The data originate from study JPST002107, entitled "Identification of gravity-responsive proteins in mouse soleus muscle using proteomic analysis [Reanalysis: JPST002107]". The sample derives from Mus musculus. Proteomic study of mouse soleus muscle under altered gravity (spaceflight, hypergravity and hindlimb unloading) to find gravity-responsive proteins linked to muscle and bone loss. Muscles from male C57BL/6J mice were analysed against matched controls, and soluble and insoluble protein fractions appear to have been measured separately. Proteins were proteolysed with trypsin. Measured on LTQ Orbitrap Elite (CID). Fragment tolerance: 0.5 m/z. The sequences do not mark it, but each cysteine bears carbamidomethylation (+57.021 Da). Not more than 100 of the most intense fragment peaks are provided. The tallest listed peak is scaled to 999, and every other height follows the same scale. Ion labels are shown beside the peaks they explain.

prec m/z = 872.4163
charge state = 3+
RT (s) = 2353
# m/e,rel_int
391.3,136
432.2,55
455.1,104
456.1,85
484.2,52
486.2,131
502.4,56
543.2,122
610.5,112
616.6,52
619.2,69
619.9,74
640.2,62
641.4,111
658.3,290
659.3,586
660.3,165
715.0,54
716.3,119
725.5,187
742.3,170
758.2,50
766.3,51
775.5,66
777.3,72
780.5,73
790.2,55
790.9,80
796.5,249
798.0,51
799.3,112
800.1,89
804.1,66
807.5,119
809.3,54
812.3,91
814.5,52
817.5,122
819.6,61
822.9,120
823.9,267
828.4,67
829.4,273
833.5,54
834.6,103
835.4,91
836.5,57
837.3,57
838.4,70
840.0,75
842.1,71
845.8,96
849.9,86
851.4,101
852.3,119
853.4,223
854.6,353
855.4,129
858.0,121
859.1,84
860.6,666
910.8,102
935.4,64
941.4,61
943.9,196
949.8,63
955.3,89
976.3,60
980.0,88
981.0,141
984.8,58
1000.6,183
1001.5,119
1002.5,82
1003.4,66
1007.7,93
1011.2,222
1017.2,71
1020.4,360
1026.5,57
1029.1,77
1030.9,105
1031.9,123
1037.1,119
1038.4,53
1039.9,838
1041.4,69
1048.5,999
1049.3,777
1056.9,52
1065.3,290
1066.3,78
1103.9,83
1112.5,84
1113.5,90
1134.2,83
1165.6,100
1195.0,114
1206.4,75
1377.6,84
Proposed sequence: not identified